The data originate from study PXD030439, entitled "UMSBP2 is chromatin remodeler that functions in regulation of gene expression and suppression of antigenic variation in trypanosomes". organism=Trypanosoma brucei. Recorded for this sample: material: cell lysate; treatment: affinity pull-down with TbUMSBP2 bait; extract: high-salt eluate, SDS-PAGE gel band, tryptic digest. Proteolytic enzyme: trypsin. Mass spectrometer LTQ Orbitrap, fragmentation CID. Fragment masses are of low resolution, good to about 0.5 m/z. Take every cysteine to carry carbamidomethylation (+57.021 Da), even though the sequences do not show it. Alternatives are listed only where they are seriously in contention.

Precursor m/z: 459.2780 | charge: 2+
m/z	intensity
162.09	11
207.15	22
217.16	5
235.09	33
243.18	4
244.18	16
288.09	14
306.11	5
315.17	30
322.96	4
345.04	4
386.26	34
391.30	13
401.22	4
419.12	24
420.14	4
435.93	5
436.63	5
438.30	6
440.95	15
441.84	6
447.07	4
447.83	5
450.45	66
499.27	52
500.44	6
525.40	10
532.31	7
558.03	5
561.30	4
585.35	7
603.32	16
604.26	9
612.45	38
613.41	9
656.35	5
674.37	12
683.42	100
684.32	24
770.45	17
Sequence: FSALIAAPK
Estimated confidence: very high, 99%
Other possibilities: n/a
Modifications: none
Elemental formula: C44H72N10O11
Calculated mass: 916.5382 Da
Explained intensity: 83%
Bond coverage: 7 of 8
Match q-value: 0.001
Source protein: Uncharacterized protein (Tb09.211.1800, Q38DX4)
Residues: 47-55
Taxon: Trypanosoma brucei
Measured neutral mass: 916.541 Da
Order not shown by the fragments: P8-K9
Assigned peaks: a2 = 207.15, b2-H2O = 217.16, b2 = 235.09, y2 = 244.18, b3-H2O = 288.09, b3 = 306.11, y3 = 315.17, y4 = 386.26, b4-H2O = 401.22, b4 = 419.12, b4 isotope = 420.14, precursor-H2O++ = 450.45, y5 = 499.27, y5 isotope = 500.44, b5 = 532.31, b6-H2O = 585.35, b6 = 603.32, y6 = 612.45, y6 isotope = 613.41, b7-H2O = 656.35, b7 = 674.37, y7 = 683.42, y7 isotope = 684.32, y8 = 770.45